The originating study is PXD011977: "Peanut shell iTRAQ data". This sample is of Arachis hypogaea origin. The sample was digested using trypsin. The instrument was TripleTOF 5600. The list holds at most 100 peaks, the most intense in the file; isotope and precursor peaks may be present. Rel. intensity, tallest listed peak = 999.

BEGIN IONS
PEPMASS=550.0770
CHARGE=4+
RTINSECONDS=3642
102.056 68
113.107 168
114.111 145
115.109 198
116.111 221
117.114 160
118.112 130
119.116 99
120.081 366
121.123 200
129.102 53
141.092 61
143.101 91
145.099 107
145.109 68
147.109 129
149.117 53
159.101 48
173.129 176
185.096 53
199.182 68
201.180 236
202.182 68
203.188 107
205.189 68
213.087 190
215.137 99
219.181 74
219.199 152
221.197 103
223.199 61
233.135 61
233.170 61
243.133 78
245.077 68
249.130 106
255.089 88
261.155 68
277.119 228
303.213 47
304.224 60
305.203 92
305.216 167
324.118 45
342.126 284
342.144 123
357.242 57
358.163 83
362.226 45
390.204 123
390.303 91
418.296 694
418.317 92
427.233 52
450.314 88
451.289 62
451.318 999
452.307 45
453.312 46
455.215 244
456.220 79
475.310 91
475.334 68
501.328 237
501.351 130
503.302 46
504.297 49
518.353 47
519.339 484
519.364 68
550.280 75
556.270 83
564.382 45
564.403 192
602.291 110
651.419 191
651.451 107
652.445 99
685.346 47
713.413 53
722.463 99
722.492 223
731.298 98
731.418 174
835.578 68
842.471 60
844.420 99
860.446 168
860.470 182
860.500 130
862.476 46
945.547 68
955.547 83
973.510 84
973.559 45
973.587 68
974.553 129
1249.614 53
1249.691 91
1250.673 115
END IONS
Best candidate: (+304.21)-LTPDELFELIASIK(+304.21) (99%)
Monoisotopic mass: 2196.2867 Da | Precursor mass error: -3.5 ppm | Cleavages seen: 8 of 13 | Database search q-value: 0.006 | Taxon: Arachis hypogaea | Neutral mass: 2196.279 Da
Interpreted peaks: 451.318 y1; 564.403 y2; 722.463 y4; 418.296 b1; 519.339 b2; 731.418 b4; 860.470 b5; 973.559 b6; 501.328 b2-H2O; 713.413 b4-H2O; 842.471 b5-H2O; 955.547 b6-H2O; 390.303 a1; 358.163 DEL internal; 390.204 ELF internal; 455.215 PDEL internal; 102.056 imm E; 113.107 reporter ion; 114.111 reporter ion; 115.109 reporter ion; 116.111 reporter ion; 117.114 reporter ion; 118.112 reporter ion; 119.116 reporter ion; 121.123 reporter ion; 456.220 PDEL internal isotope